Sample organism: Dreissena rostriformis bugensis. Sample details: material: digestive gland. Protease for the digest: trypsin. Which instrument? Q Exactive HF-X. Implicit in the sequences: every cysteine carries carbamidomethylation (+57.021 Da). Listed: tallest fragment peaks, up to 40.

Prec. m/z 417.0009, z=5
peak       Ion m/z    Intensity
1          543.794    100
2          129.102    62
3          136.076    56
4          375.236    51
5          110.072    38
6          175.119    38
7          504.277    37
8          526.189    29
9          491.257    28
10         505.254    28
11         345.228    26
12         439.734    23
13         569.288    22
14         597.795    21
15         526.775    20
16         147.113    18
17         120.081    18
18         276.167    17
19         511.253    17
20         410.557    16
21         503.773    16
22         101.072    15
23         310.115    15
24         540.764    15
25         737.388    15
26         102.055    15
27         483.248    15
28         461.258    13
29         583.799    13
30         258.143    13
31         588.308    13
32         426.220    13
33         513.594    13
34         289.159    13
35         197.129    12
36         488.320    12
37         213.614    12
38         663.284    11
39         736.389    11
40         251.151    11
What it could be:
- SEHGDPRPCLNEGKEVTR	0.90
Formula: C84H137N29O31S; Precursor mass error: -3.6 ppm; Intensity explained: 26%; Bonds covered: 5 of 17; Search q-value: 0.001; Residues whose order the peaks leave open: S1-D5, P6-K14
Peaks accounted for: y(1) +R = 175.119, y(2) +T = 276.167, y(3) +V = 375.236, y(4) +E = 504.277, b(5) = 526.189, HGD internal = 310.115, E immonium = 102.055, H immonium = 110.072